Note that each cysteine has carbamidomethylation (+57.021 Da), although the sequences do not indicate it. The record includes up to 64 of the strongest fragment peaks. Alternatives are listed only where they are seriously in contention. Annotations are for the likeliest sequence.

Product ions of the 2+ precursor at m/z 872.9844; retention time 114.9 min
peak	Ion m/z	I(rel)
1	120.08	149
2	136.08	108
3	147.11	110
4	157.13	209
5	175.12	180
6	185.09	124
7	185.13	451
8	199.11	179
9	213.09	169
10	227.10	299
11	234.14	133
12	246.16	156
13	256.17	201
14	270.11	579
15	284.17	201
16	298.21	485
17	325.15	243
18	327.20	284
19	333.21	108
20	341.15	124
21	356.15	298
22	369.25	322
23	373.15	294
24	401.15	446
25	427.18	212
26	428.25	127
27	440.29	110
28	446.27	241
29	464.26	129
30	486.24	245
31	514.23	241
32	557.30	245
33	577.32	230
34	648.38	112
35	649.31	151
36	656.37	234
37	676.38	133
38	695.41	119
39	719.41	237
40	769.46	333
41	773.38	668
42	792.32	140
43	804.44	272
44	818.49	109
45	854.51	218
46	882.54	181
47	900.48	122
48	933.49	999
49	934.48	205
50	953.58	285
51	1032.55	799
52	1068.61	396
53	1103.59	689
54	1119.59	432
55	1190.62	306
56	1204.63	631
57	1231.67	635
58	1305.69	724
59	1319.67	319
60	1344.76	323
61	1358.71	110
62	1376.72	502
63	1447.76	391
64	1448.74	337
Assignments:
175.12  y1+ +R
246.16  y2+ +A
446.27  y4+ +SL
577.32  y5+ +M
676.38  y6+ +V
804.44  y7+ +Q
933.49  y8+ +E
1032.55  y9+ +V
1103.59  y10+ +A
1204.63  y11+ +T
1305.69  y12+ +T
1376.72  y13+ +A
1447.76  y14+ +A
185.13  b2+ +AL
298.21  b3+ +I
369.25  b4+ +A
440.29  b5+ +A
1358.71  y13-H2O+
695.41  b8-H2O+
157.13  a2+
256.17  internal IAA
Possible identities:
* ALIAATTAVEQVMSLAR: confident
Modified residues: none
Molecular formula: C75H133N21O24S
Theoretical neutral mass: 1743.9553 Da
Matched intensity: 42%
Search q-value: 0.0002
Source protein: Methylenetetrahydrofolate reductase (metF, A0ABX6ELJ8)
Position in protein: 248-264
Observed mass: 1743.954 Da
Order not shown by the fragments: A1-L2, S14-L15

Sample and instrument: The sample is from Methylocystis hydrogenophila. Digestion protease: trypsin. The instrument in this experiment was Q Exactive.